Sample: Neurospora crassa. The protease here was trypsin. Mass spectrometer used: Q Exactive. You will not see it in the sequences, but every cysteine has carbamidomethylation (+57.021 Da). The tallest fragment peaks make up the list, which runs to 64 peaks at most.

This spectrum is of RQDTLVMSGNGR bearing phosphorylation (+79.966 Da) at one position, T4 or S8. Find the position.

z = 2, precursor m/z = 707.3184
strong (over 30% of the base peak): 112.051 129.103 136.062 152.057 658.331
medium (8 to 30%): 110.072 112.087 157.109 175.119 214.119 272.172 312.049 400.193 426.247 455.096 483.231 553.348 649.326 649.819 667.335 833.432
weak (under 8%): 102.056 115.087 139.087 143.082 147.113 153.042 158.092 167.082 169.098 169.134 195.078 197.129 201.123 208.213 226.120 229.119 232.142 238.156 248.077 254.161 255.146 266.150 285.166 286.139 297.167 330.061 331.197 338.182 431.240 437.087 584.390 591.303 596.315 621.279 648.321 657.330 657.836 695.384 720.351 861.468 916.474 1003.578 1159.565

Modified at T4: RQDT(+79.97)LVMSGNGR. The ion evidence from y6 at 621.279, y7 at 720.351 and y8 at 833.432 matches a modified T4 and not a modification on S8.

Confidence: high
Fragment annotation: 112.087 [immonium R-NH3], 157.109 [y1-H2O], 158.092 [y1-NH3], 175.119 [y1], 232.142 [y2], 285.166 [b2], 400.193 [b3], 483.231 [b4-H3PO4], 596.315 [b5-H3PO4], 621.279 [y6], 658.331 [precursor-H3PO4++], 695.384 [b6-H3PO4], 720.351 [y7], 833.432 [y8], 916.474 [y9-H3PO4], 1159.565 [y11-H3PO4]